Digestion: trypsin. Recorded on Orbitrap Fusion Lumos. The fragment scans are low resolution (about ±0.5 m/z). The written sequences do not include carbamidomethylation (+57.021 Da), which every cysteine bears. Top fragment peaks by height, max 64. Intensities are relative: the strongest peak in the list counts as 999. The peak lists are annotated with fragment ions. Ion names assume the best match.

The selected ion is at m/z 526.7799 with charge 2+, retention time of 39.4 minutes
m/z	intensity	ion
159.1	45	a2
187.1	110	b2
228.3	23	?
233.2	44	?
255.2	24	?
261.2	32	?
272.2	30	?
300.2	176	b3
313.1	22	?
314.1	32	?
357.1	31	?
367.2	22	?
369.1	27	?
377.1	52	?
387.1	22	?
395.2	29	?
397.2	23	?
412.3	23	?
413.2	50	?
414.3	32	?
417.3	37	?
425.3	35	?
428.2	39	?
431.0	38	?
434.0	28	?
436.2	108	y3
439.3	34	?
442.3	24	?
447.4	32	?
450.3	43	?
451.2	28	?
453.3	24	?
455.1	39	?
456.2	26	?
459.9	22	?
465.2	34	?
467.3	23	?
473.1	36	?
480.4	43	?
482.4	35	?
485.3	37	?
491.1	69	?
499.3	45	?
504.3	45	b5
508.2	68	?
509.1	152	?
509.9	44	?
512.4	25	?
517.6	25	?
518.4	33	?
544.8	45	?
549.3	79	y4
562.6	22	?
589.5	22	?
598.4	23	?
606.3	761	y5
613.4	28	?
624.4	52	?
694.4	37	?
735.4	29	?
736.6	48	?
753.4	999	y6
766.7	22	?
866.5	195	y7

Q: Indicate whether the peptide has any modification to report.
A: Negative.

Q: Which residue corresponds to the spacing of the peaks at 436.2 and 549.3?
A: The two peaks differ by 113.1; this matches leucine or isoleucine (L/I), residue mass 113.1.

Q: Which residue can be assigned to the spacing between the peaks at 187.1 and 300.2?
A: The residue matching the gap of 113.1 is leucine or isoleucine (L/I), residue mass 113.1.

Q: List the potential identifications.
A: DALFGLFNR
Certainty: firm
Not ruled out: none close